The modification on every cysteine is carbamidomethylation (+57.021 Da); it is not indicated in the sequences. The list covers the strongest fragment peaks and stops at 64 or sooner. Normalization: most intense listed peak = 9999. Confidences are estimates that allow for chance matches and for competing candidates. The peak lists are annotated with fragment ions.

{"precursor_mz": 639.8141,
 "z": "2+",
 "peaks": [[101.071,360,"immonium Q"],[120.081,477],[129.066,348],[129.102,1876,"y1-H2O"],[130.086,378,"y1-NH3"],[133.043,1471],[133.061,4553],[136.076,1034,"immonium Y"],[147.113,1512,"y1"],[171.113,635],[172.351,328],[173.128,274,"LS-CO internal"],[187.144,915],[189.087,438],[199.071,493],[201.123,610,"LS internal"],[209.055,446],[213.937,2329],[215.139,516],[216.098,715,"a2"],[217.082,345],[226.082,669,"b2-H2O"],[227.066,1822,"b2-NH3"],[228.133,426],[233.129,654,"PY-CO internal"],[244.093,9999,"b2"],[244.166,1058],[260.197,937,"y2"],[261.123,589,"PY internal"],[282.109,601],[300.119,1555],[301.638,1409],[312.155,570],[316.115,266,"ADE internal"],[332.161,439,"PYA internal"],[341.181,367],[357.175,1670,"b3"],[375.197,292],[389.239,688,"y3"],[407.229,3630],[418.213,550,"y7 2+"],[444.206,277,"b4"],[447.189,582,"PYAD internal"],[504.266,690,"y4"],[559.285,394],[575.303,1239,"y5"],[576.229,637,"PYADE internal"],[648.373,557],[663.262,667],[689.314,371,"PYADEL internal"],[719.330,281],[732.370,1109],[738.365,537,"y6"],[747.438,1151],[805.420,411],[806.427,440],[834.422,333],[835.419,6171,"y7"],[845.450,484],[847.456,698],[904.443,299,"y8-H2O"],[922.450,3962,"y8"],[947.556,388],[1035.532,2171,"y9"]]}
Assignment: DQLSPYADELK (confident, 99%)
Modifications: none | Formula: C56H87N13O21 | Mass error: -0.2 ppm | Intensity explained: 58% | Bonds covered: 9 of 10 | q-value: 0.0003

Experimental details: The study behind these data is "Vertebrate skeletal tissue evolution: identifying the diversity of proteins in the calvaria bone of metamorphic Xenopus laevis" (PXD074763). Biological source: Xenopus laevis. Proteins were cut into peptides with trypsin. The experiment used Q Exactive HF-X as its mass spectrometer. Peaks come from MaxQuant's processed lists, in which most multiply charged fragments are given as 1+.